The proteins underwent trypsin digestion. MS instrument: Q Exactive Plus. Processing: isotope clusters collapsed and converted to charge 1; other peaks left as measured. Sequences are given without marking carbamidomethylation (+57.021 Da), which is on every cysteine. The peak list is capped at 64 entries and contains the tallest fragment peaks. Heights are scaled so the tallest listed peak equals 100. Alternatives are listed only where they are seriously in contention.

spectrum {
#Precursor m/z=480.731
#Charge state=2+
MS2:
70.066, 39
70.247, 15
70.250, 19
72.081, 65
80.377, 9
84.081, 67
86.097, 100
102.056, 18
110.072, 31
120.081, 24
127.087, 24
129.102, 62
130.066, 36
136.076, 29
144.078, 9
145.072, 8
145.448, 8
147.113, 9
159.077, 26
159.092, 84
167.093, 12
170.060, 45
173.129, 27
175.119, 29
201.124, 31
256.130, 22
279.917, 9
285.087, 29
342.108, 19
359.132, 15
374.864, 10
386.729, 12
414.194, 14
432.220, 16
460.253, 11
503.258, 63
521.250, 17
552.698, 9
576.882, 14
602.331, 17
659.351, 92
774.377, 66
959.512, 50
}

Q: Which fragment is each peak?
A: 175.119 -> y1 +R, 432.220 -> y3 +QE, 503.258 -> y4 +A, 602.331 -> y5 +V, 659.351 -> y6 +G, 774.377 -> y7 +D, 359.132 -> b3 +WDG, 72.081 -> V immonium, 102.056 -> E immonium, 159.092 -> W immonium

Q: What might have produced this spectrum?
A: WDGVAQER
Certainty: 99%
Other candidates: nothing close

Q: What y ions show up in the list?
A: y1, y3, y4, y5, y6 and y7.